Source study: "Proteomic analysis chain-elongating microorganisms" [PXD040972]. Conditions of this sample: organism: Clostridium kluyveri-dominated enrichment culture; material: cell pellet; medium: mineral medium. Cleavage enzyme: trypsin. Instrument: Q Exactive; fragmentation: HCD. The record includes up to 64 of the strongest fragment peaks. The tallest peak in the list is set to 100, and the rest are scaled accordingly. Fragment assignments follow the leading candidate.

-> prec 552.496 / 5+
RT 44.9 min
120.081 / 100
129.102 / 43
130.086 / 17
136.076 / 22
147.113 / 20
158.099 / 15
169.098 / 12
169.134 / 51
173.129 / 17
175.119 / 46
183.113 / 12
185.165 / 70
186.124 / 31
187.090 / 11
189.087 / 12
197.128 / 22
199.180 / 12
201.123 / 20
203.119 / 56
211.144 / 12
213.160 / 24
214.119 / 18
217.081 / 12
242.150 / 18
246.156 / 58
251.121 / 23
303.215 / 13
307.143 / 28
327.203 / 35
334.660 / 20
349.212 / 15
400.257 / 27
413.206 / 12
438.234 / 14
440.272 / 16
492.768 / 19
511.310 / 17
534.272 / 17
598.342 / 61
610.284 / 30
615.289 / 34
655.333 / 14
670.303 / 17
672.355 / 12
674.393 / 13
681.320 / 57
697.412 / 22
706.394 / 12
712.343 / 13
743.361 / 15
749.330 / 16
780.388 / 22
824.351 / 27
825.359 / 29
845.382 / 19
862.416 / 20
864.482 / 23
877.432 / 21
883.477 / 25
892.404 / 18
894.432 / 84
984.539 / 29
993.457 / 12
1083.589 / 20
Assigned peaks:
175.119,y1
303.215,y2
440.272,y3
511.310,y4
598.342,y5
697.412,y6
349.212,y6++
883.477,y8
984.539,y9
492.768,y9++
1083.589,y10
211.144,b2
655.333,b6
780.388,b14-NH3++
Possible identities:
  IPVSEEQVNVDKHTVVTGEVSAHKR, probability 90%
Monoisotopic mass: 2757.4410 Da
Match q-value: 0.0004
Precursor neutral mass: 2757.444 Da